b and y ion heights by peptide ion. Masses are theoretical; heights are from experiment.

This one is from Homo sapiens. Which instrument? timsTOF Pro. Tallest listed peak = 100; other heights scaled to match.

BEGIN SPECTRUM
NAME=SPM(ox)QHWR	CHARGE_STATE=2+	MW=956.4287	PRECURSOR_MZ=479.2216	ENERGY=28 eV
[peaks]
626.3157;100% = y(4)
773.3511;97% = y(5)
498.2572;62% = y(3)
460.1860;59% = b(4)
361.1983;57% = y(2)
332.1275;35% = b(3)
END SPECTRUM

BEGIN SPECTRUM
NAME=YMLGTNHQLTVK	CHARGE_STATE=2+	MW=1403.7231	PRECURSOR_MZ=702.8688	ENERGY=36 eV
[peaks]
295.1111;100% = b(2)
1058.5088;63% = b(9)
680.3073;58% = b(6)
1258.6249;58% = b(11)
588.3715;54% = y(5)
997.5425;45% = y(9)
839.4734;43% = y(7)
566.2643;40% = b(5)
1110.6266;40% = y(10)
817.3661;36% = b(7)
725.4305;31% = y(6)
945.4247;29% = b(8)
END SPECTRUM

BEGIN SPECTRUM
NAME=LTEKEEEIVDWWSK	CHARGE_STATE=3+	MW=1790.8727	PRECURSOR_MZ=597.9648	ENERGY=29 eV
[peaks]
721.3304;100% = y(5)
724.8564;76% = y(11)(2+)
839.9016;75% = y(13)(2+)
933.4828;70% = y(7)
859.4044;64% = b(7)
601.3192;44% = b(5)
972.4884;41% = b(8)
730.3618;40% = b(6)
420.2242;39% = y(3)
820.3988;26% = y(6)
789.3777;19% = y(12)(2+)
606.3035;6% = y(4)
END SPECTRUM

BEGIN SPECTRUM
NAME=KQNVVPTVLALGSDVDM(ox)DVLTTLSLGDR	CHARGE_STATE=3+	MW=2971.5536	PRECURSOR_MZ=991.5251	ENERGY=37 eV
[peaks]
610.8717;100% = b(12)(2+)
347.1674;92% = y(3)
525.8190;82% = b(10)(2+)
1257.1620;75% = b(24)(2+)
975.5469;74% = y(9)
761.4152;73% = y(7)
905.4304;72% = y(17)(2+)
470.2722;57% = b(4)
547.2834;57% = y(5)
711.9012;56% = b(14)(2+)
490.3004;52% = b(9)(2+)
1202.6174;51% = y(23)(2+)
371.2037;49% = b(3)
1106.5801;48% = b(21)(2+)
569.3406;45% = b(5)
290.1459;44% = y(2)
999.5142;42% = b(19)(2+)
660.3675;38% = y(6)
979.5935;38% = b(9)
862.4629;36% = y(8)
866.5094;31% = b(8)
1050.6306;29% = b(10)
1074.6154;28% = y(10)
1451.7046;16% = y(13)
END SPECTRUM

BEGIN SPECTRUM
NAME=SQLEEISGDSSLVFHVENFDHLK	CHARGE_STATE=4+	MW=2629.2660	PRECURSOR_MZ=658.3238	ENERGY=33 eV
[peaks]
458.2245;100% = b(4)
569.7856;75% = y(9)(2+)
836.4281;66% = y(14)(2+)
587.2672;65% = b(5)
773.3940;50% = y(6)
965.9683;50% = y(17)(2+)
692.8541;48% = y(11)(2+)
922.4523;44% = y(16)(2+)
329.1819;44% = b(3)
1138.5640;42% = y(9)
397.2558;41% = y(3)
792.9121;39% = y(13)(2+)
659.3511;35% = y(5)
902.4366;35% = y(7)
1001.5051;34% = y(8)
643.3198;29% = y(10)(2+)
1285.6324;25% = y(10)
749.3961;23% = y(12)(2+)
959.4316;20% = b(9)
700.3512;10% = b(6)
END SPECTRUM

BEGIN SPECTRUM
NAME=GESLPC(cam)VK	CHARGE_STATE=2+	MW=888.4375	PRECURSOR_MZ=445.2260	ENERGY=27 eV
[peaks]
246.1812;100% = y(2)
503.2646;93% = y(4)
406.2119;82% = y(3)
616.3487;74% = y(5)
703.3807;49% = y(6)
END SPECTRUM

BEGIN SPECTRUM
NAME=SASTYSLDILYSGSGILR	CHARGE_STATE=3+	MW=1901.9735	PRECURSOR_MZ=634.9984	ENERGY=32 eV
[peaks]
602.3621;100% = y(6)
689.3940;92% = y(7)
852.4574;81% = y(8)
458.3085;47% = y(4)
825.3625;38% = b(8)
965.5414;29% = y(9)
938.4465;28% = b(9)
545.3406;19% = y(5)
1193.6525;16% = y(11)
1078.6255;15% = y(10)
510.2195;4% = b(5)
END SPECTRUM

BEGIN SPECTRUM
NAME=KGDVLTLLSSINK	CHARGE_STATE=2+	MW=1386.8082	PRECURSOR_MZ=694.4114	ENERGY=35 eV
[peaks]
261.1557;100% = y(2)
988.6037;81% = y(9)
927.5510;75% = b(9)
1014.5830;60% = b(10)
461.2718;53% = y(4)
614.3508;50% = b(6)
661.3879;46% = y(6)
548.3038;46% = y(5)
301.1506;45% = b(3)
774.4720;44% = y(7)
727.4349;42% = b(7)
840.5189;41% = b(8)
875.5197;37% = y(8)
513.3031;28% = b(5)
1259.7206;22% = y(12)
1127.6670;17% = b(11)
1241.7100;13% = b(12)
1087.6721;12% = y(10)
END SPECTRUM

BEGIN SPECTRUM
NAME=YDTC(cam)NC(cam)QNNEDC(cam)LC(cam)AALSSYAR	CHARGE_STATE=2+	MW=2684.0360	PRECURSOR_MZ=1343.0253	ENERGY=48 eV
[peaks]
1629.6996;100% = y(14)
767.4046;89% = y(7)
838.4418;61% = y(8)
1056.3510;60% = b(8)
998.4724;56% = y(9)
696.3675;14% = y(6)
496.2514;10% = y(4)
END SPECTRUM

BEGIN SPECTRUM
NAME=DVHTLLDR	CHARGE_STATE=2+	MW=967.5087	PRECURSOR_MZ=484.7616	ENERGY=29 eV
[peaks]
516.3140;100% = y(4)
754.4206;91% = y(6)
617.3617;85% = y(5)
352.1616;74% = b(3)
290.1459;48% = y(2)
403.2299;46% = y(3)
794.4043;39% = b(7)
453.2092;25% = b(4)
END SPECTRUM

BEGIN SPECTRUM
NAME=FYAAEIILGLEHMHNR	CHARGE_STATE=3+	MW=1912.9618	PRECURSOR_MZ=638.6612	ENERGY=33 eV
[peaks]
666.8639;100% = y(11)(2+)
993.4683;60% = y(8)
802.4223;57% = y(14)(2+)
1106.5524;48% = y(9)
694.3202;43% = y(5)
610.3218;40% = y(10)(2+)
823.3628;38% = y(6)
1219.6365;37% = y(10)
382.1761;30% = b(3)
766.9037;22% = y(13)(2+)
1220.6561;9% = b(11)
END SPECTRUM